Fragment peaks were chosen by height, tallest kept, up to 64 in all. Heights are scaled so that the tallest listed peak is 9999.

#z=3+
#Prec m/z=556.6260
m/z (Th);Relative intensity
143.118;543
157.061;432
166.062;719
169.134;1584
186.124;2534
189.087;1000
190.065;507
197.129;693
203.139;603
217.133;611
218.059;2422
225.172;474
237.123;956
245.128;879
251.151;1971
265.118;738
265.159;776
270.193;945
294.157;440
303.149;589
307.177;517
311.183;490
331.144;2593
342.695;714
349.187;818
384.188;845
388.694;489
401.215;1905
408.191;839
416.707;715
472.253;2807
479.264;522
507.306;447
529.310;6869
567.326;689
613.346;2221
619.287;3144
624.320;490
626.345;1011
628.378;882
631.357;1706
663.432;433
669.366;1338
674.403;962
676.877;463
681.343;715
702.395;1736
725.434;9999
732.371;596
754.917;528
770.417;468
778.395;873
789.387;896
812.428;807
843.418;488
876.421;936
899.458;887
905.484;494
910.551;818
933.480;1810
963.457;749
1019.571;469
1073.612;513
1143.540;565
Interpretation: C[Carbamidomethyl]GLYTYGKPVPGRVT - secure
Molecular formula: C75H118N20O21S
Intensity explained: 37%
Source protein: Alpha-2-macroglobulin (A2M, Q7SIH1)
Protein's organism: Bos taurus
Residues the ladder does not order: C1-G2, Y4-T5, G7-K8, P11-T15
Assigned peaks: [(190.065, "a2+"), (218.059, "b2+"), (265.159, "y5++"), (303.149, "a3+"), (311.183, "internal-PGR"), (331.144, "b3+"), (349.187, "internal-YGK"), (507.306, "internal-PVPGR"), (529.310, "y5+"), (628.378, "y6+"), (669.366, "y12++"), (725.434, "y7+"), (910.551, "y9+"), (1073.612, "y10+")]

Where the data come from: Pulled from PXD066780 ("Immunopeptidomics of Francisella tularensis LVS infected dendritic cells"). Enzyme: none (no digestion step). The instrument was Q Exactive.